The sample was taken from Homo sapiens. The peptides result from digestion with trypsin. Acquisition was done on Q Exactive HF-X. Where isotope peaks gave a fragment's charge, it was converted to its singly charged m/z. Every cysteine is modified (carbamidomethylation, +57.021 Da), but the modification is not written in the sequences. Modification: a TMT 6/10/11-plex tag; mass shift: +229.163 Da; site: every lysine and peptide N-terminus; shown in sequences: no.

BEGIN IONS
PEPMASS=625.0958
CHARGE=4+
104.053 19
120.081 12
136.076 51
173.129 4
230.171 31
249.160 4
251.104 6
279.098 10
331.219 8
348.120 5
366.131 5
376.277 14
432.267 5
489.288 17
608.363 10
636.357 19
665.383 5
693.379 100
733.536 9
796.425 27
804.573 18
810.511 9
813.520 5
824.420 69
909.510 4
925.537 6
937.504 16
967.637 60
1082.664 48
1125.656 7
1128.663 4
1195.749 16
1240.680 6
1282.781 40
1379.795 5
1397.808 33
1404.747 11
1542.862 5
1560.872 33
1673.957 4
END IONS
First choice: TTGFGMIYDSLDYAKK (0.99)
Modifications: only the fixed ones
Chemical formula: C106[13C]12H184N21[15N]3O32S
Theoretical neutral mass: 2496.3543 Da
Precursor mass error: -0.1 ppm
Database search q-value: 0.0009
Protein: Small ribosomal subunit protein eS24 (RPS24, P62847)
Location: 69-84
Precursor neutral mass: 2496.354 Da
Annotated peaks:
* 104.053 = imm(M)
* 120.081 = imm(F)
* 136.076 = imm(Y)
* 230.171 = whole tag
* 251.104 = int YD-28
* 279.098 = int YD
* 331.219 = b1
* 348.120 = int YDS-18
* 366.131 = int YDS
* 376.277 = y1
* 432.267 = b2
* 489.288 = b3
* 608.363 = a4
* 636.357 = b4
* 665.383 = a5
* 693.379 = b5
* 733.536 = y2
* 796.425 = a6
* 804.573 = y3
* 824.420 = b6
* 909.510 = a7
* 937.504 = b7
* 967.637 = y4
* 1082.664 = y5
* 1195.749 = y6
* 1282.781 = y7
* 1379.795 = y8-18
* 1397.808 = y8
* 1542.862 = y9-18
* 1560.872 = y9
* 1673.957 = y10